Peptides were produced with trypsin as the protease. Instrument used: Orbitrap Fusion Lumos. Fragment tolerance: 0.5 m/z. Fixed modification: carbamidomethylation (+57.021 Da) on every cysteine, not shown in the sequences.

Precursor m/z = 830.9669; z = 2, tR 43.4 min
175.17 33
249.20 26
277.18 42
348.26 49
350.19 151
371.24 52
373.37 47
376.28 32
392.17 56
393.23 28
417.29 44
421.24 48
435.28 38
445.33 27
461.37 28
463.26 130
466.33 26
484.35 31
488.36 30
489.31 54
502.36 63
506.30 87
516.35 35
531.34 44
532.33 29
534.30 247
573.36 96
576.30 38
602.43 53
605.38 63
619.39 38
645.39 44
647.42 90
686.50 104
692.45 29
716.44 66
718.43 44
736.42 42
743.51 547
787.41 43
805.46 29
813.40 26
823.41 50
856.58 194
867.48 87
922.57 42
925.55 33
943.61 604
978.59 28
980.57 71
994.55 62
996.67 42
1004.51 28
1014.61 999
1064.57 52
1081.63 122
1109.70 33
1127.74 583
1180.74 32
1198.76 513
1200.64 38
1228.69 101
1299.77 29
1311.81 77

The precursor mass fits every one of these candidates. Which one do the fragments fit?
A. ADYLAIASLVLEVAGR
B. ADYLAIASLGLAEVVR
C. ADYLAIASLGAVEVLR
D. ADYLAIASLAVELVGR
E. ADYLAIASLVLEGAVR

Best fit: B

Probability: 0.99
Fragment ions: 1014.61 -> y10 | 943.61 -> y9 | 1127.74 -> y11 | 743.51 -> y7 | 1198.76 -> y12 | 534.30 -> b5 | 856.58 -> y8 | 350.19 -> b3 | 463.26 -> b4 | 686.50 -> y6 | 573.36 -> y5 | 647.42 -> b6 | 506.30 -> a5 | 1311.81 -> y13 | 502.36 -> y4 | 373.37 -> y3 | 718.43 -> b7 | 787.41 -> b8-H2O | 996.67 -> y10-H2O | 435.28 -> a4 | 619.39 -> a6 | 516.35 -> b5-H2O | 925.55 -> y9-H2O | 1109.70 -> y11-H2O | 175.17 -> y1 | 1180.74 -> y12-H2O | 484.35 -> y4-H2O | 805.46 -> b8 | 445.33 -> b4-H2O